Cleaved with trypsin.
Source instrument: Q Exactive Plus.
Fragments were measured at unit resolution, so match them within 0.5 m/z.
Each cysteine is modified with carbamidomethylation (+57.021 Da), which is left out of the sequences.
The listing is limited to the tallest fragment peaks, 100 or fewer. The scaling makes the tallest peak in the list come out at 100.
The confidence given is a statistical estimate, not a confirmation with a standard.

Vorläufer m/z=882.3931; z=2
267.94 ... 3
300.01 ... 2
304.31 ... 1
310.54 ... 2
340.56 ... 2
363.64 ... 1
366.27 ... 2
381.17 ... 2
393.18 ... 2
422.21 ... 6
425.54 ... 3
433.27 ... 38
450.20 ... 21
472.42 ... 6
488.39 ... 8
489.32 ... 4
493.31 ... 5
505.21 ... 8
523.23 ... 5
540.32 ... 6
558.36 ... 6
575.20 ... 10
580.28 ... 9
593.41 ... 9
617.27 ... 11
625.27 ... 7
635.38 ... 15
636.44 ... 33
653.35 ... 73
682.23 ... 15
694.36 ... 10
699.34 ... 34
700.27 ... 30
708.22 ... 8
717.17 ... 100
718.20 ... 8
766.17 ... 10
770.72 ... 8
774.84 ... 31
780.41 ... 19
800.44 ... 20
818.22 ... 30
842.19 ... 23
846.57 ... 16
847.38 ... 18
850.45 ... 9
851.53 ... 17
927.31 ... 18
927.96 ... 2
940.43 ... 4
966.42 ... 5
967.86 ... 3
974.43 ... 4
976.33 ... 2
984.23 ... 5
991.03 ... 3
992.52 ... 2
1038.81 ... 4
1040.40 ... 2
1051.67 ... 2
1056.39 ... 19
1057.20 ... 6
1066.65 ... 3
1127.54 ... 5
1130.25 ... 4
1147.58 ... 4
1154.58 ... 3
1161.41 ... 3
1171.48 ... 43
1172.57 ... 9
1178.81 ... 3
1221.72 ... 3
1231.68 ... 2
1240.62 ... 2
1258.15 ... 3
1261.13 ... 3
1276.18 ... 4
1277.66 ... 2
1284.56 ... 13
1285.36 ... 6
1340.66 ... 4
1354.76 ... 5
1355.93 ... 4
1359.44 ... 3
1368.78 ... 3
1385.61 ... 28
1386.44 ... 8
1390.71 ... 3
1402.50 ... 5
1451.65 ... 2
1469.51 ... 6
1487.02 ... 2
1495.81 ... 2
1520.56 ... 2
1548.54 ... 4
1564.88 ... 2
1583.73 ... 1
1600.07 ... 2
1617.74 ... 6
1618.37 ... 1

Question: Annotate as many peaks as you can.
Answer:
mz,ion
488.39,y4
617.27,y5
780.41,y6
927.31,y7
1056.39,y8
1171.48,y9
1284.56,y10
1385.61,y11
774.84,y12 2+
593.41,b5
708.22,b6
1147.58,b9
1617.74,b13
575.20,b5-H2O
966.42,b8-H2O
1057.20,y8 M+1
1172.57,y9 M+1
1285.36,y10 M+1
1386.44,y11 M+1

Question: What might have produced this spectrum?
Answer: TNYTLDEM[Oxidation]YENNIK - secure

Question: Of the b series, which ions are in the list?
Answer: b5, b6, b9 and b13.

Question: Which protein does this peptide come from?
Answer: Uncharacterized protein YceH (yceH, O34833), residues 148 to 161.

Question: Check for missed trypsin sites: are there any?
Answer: Zero missed sites.

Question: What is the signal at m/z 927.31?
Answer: m/z 927.31: y7, the last 7 residues (MYENNIK), charge 1+.